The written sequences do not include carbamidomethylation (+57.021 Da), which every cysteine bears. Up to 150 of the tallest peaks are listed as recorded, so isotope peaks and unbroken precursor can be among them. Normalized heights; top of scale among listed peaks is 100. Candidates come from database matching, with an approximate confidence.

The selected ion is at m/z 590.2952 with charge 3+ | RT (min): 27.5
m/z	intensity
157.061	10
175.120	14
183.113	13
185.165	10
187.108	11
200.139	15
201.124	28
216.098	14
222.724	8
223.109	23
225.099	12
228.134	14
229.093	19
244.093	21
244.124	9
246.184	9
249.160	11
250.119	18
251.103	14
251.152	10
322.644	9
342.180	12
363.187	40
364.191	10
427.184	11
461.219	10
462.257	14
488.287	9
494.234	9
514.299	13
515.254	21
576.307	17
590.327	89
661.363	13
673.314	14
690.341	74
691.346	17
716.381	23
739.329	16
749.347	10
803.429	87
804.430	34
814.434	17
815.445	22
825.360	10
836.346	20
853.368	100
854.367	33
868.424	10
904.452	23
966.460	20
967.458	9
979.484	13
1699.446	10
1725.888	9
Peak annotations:
y3 363.19
y4 462.26
y5 576.31
y6 690.34
y7 803.43
b2 244.09
b4 494.23
b6 739.33
b7 853.37
b7 2+ 427.18
b8 966.46
y6-NH3 673.31
b7-NH3 836.35
a2 216.10
int(VS) 187.11
int(NI-CO) 200.14
int(NI) 228.13
int(NN) 229.09
int(LH) 251.15
int(NNI) 342.18
y3 13C 364.19
y6 13C 691.35
y7 13C 804.43
b7 13C 854.37
b8 13C 967.46
Peptide: NELHMNNILNNVSEK 0.99
PTMs: none
Molecular formula: C73H121N23O26S
Calculated mass: 1767.8574 Da
Error: +3.6 ppm
Share of listed intensity explained: 57%
Backbone bonds with an ion: 9 of 14

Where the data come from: Sample conditions: organism: Plasmodium falciparum; strain: NF54; extract: streptavidin pull-down of biotinylated proteins; method: nanoLC-MS/MS Orbitrap Exploris 480 DDA positive mode. Cleaved with trypsin. Ion dissociation was performed by HCD.